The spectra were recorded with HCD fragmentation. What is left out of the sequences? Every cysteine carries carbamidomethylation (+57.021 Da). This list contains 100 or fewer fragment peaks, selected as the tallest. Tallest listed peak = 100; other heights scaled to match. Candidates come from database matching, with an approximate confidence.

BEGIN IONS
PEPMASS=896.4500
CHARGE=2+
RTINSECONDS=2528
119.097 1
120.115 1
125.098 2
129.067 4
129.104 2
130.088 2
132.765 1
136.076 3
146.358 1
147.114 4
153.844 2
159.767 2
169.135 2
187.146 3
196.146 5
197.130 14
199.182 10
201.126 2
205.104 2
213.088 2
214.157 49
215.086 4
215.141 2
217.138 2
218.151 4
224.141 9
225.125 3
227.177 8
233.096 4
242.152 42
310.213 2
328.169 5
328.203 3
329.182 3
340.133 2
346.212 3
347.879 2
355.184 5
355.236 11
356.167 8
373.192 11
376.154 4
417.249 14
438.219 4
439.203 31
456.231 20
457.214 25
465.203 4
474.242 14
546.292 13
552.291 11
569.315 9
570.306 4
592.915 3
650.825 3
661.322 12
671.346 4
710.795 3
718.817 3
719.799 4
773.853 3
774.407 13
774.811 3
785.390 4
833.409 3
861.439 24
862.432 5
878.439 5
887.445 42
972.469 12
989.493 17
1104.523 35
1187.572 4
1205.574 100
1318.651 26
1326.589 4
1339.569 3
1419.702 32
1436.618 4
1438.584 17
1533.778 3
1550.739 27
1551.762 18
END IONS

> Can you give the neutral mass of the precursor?
Mass (neutral) 1790.885 Da, computed as (m/z − 1.00728) × 2.

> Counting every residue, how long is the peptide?
Number of residues: 16.

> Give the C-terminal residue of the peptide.
That is lysine (K).

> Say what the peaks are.
129.104 -> y1-H2O, 130.088 -> y1-NH3, 147.114 -> y1, 187.146 -> int. TI-CO, 197.130 -> int. TI-H2O, 201.126 -> y2-NH3, 205.104 -> int. MT-CO, 214.157 -> a2, 215.086 -> int. MT-H2O, 215.141 -> int. TI, 218.151 -> y2, 224.141 -> b2-H2O, 225.125 -> b2-NH3, 233.096 -> int. MT, 242.152 -> b2, 328.203 -> y3-H2O, 329.182 -> y3-NH3, 346.212 -> y3, 355.184 -> b3-H2O, 356.167 -> b3-NH3, 373.192 -> b3, 417.249 -> y4, 456.231 -> b4-H2O, 457.214 -> b4-NH3, 474.242 -> b4, 546.292 -> y5, 569.315 -> b5-H2O, 570.306 -> b5-NH3, 650.825 -> y12-H2O 2+, 661.322 -> y6, 671.346 -> b6-NH3, 774.407 -> y7, 785.390 -> b7-H2O, 861.439 -> y8, 887.445 -> p-H2O 2+, 972.469 -> y9-NH3, 989.493 -> y9, 1104.523 -> y10, 1187.572 -> y11-H2O, 1205.574 -> y11, 1318.651 -> y12, 1419.702 -> y13, 1550.739 -> y14

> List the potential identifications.
QIMTITDQSLDEAQAK
Probability correct: 99%

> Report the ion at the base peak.
What appears at m/z 1205.574 is y11, namely the last 11 residues (TDQSLDEAQAK), charge 1+.